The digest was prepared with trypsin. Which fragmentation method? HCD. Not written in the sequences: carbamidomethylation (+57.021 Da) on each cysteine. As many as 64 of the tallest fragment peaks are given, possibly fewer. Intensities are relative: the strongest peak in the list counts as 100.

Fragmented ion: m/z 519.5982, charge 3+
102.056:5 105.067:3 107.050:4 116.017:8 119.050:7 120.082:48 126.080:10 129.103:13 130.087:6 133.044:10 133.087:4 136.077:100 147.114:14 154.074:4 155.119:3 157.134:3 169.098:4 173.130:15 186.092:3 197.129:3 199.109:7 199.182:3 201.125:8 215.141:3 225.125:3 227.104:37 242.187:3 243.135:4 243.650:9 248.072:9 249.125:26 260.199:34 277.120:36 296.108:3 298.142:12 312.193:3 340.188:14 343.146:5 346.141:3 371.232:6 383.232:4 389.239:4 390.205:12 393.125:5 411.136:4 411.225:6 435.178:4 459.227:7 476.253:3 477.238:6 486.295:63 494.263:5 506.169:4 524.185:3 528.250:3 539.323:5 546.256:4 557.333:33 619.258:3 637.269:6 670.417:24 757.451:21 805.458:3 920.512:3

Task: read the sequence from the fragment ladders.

Neutral mass 1555.773 Da (precursor m/z 519.5982, 3+).

Beginning at water plus a proton (19.018), read the y ions from the C-terminus:
y1 147.114: +128.096 = K
y2 260.199: +113.085 = L/I
y3 389.239: +129.040 = a gap consistent with E
y4 486.295: +97.056 = P
y5 557.333: +71.038 = A
y6 670.417: +113.084 = L/I
y7 757.451: +87.034 = S
y8 920.512: +163.061 = Y
Intact peptide (MH+) less the final y ion: 636.27 = a gap (residues unknown)

Here is the b series, read from the N-terminus and starting from a proton (1.007):
b2 277.120: +276.113 = possibly E + F
b3 390.205: +113.085 = L/I
b4 477.238: +87.033 = S
b5 637.269: +160.031 = C(+57.02)

Putting the steps together: {276.113}LSCYSLAP{129.040}LK. This is not a full sequence. Read L as L or I.

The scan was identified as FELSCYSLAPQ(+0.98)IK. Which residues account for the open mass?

276.113: FE, 276.111 by calculation
129.040: Q(+0.98), 129.043 by calculation
Peptide mass: 1555.759 Da (calculated).

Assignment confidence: 99%
Peaks accounted for:
imm E: 102.06
imm F: 120.08
y1-H2O: 129.10
y1-NH3: 130.09
imm C(cam): 133.04
imm Y: 136.08
y1: 147.11
AP internal: 169.10
LS-CO internal: 173.13
PQ(+0.98)-CO internal: 199.11
LS internal: 201.13
EL-CO internal: 215.14
EL-H2O internal: 225.13
PQ(+0.98) internal: 227.10
y2-H2O: 242.19
EL internal: 243.14
y4(2+): 243.65
SC internal: 248.07
a2: 249.13
y2: 260.20
b2: 277.12
APQ(+0.98) internal: 298.14
PQ(+0.98)I internal: 340.19
y3-H2O: 371.23
y3: 389.24
b3: 390.21
SCY-H2O internal: 393.13
SCY internal: 411.14
LAPQ(+0.98) internal: 411.23
b4-H2O: 459.23
b4: 477.24
y4: 486.30
y5: 557.33
b5-H2O: 619.26
b5: 637.27
y6: 670.42
y7: 757.45
y8: 920.51